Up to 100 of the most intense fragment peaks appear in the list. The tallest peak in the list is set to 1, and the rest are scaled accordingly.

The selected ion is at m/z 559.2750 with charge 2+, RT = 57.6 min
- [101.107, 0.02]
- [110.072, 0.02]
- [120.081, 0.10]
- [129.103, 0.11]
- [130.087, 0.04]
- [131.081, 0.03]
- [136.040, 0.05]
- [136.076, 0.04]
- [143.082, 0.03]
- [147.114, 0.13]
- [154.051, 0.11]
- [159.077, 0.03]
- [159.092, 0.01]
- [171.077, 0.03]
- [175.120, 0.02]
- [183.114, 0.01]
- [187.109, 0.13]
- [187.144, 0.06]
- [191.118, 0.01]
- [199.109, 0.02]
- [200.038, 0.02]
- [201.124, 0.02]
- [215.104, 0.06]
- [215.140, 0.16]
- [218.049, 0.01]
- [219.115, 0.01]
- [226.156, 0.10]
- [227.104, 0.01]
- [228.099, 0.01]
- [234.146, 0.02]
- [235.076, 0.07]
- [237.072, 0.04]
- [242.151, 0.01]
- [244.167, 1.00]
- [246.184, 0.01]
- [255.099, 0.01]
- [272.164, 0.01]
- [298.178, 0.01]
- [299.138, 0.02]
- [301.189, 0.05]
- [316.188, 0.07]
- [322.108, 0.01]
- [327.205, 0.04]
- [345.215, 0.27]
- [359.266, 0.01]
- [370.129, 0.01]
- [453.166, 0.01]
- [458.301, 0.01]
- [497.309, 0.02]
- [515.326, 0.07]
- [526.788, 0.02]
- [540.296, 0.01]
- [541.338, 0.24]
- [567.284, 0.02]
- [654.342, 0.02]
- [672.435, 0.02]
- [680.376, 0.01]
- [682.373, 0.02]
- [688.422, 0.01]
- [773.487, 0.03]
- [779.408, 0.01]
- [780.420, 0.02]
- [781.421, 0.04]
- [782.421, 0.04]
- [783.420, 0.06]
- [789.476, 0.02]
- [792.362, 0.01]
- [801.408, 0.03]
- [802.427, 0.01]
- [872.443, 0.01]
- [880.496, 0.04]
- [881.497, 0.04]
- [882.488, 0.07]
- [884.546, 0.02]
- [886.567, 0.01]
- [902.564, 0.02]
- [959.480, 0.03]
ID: SASAFNFAFR
Probability correct: 0.90
Theoretical neutral mass: 1116.5352 Da
Error: +0.2 ppm
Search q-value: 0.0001
Source protein: Mitochondrial pyruvate carrier 3 (MPC3, P53311)
Species: Saccharomyces cerevisiae
Precursor neutral mass: 1116.535 Da
Residues the ladder does not order: S1-A2, F7-F9
Peak identities:
120.081,immonium F
131.081,a2
159.077,b2
175.120,y1
228.099,b3-H2O
299.138,b4-H2O
540.296,y4
654.342,y5
801.408,y6
872.443,y7
959.480,y8

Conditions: Species sampled: Saccharomyces cerevisiae. The enzyme used for digestion was trypsin.